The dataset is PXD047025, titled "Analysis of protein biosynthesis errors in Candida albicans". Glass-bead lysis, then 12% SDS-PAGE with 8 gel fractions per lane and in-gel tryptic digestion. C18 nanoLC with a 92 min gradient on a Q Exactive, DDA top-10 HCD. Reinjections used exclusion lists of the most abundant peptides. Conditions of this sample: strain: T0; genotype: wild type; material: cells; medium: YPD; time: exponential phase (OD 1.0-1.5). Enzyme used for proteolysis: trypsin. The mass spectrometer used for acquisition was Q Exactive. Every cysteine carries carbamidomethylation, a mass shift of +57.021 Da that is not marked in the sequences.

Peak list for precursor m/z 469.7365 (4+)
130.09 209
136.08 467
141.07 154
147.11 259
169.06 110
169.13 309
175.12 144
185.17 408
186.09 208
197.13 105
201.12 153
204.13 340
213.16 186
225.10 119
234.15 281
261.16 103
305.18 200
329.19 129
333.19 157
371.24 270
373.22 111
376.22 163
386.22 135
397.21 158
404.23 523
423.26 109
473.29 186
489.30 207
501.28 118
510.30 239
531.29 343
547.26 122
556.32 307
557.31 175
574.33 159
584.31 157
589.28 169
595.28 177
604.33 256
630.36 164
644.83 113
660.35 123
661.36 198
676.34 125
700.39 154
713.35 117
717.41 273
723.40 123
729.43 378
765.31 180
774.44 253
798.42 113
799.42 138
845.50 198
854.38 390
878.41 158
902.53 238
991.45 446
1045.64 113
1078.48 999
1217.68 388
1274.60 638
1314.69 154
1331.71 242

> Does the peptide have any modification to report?
None to report.

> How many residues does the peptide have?
It contains 17 residues.

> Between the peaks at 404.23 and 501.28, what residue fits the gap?
The spacing of 97.05 matches proline (P), whose residue mass is 97.05.

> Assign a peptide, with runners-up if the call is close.
AGKFPTPVSHNDDLYSK
Confidence: firm

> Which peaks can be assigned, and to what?
y_1-17: 130.09
imm Y: 136.08
y_1: 147.11
y_2: 234.15
GKF internal: 333.19
b_4-18: 386.22
y_3: 397.21
b_4: 404.23
a_5: 473.29
b_5: 501.28
y_4: 510.30
b_6-18: 584.31
y_10^2+: 589.28
y_7: 854.38
y_8: 991.45
y_9: 1078.48
y_11: 1274.60

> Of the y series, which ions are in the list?
y1, y2, y3, y4, y7, y8, y9, y10 and y11.

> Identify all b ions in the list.
b4 and b5.